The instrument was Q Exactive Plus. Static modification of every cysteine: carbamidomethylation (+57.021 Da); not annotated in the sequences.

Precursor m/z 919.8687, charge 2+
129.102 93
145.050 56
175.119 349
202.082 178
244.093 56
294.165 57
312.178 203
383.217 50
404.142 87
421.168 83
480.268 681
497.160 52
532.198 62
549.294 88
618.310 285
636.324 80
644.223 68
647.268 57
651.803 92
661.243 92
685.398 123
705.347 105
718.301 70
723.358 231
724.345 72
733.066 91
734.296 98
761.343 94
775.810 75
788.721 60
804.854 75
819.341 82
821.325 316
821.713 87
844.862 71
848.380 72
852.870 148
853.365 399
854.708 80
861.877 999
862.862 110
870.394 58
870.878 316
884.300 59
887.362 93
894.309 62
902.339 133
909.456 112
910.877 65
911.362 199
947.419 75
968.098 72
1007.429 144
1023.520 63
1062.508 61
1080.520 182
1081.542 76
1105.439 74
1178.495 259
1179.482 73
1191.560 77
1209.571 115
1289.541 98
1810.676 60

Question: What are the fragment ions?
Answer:
175.119	y1
202.082	b2
244.093	internal DQ
294.165	y2-H2O
312.178	y2
383.217	y3
404.142	b4
480.268	y4
532.198	b5
549.294	y5-H3PO4
636.324	y6-H3PO4
644.223	b6-NH3
647.268	y5
661.243	b6
718.301	y13++
723.358	y7-H3PO4
734.296	y6
775.810	y14++
819.341	y15++
821.325	y7
870.878	precursor-H3PO4++
909.456	y9-H3PO4
911.362	precursor-NH3++
1007.429	y9
1080.520	y11-H3PO4
1105.439	b11
1178.495	y11
1179.482	y11 isotope
1209.571	y12-H3PO4
1289.541	y12-H2O

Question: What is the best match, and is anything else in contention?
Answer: NSSDQEGNSVSSS[+79.9663]PAHR
Match confidence: 0.99

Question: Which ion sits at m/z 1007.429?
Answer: The ion y9 gives the peak at m/z 1007.429; it corresponds to the last 9 residues (SVSSSPAHR), charge 1+.

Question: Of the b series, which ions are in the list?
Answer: b2, b4, b5, b6 and b11.